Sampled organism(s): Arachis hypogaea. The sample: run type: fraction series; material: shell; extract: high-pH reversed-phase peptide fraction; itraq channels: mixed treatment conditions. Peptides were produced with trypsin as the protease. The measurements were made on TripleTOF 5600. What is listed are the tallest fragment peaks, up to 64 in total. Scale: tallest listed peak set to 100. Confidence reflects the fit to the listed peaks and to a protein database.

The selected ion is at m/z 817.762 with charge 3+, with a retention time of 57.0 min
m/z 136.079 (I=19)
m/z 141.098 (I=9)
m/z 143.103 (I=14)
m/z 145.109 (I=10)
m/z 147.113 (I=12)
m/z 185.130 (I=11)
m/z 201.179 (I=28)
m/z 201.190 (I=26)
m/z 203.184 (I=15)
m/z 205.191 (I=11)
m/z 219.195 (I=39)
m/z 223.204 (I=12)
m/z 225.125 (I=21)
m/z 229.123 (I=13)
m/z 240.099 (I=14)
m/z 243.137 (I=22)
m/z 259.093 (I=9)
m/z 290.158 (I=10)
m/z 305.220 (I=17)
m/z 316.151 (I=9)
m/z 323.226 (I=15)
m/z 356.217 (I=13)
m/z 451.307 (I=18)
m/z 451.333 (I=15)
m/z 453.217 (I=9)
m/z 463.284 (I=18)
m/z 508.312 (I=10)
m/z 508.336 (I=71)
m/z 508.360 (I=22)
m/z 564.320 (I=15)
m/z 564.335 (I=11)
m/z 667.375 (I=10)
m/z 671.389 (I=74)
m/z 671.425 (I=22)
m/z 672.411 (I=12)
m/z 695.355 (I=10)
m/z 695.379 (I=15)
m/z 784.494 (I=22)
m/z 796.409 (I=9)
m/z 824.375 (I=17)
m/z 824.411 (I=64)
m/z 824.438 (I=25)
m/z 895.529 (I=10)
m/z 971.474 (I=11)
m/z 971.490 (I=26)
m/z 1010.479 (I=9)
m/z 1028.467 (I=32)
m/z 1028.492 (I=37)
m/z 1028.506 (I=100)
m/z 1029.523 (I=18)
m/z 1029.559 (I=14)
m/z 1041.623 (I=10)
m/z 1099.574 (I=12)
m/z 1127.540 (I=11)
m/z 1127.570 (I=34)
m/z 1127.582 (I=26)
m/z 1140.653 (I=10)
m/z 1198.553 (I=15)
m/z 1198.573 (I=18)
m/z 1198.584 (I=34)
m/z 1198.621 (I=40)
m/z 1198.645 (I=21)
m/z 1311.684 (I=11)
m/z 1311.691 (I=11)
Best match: (+304.21)-GTTMEFGVALVEQLYGK(+304.21)
Certainty: confident
Calculated monoisotopic mass: 2450.3341 Da
Share of listed intensity explained: 34%
Bond coverage: 11 of 16
Precursor neutral mass: 2450.264 Da
Cleavage: one end was not made by the enzyme
Order not fixed by the main ion series: G1-T2, V11-Q13, L14-Y15, G16-K17
What each peak is:
| m/z | ion |
|---|---|
| 508.336 | y2 |
| 784.494 | y4 |
| 1140.653 | y7 |
| 463.284 | b2 |
| 564.335 | b3 |
| 695.379 | b4 |
| 824.411 | b5 |
| 971.474 | b6 |
| 1028.506 | b7 |
| 1127.570 | b8 |
| 1198.621 | b9 |
| 1311.691 | b10 |
| 895.529 | y5-NH3 |
| 1010.479 | b7-H2O |
| 667.375 | a4 |
| 1099.574 | a8 |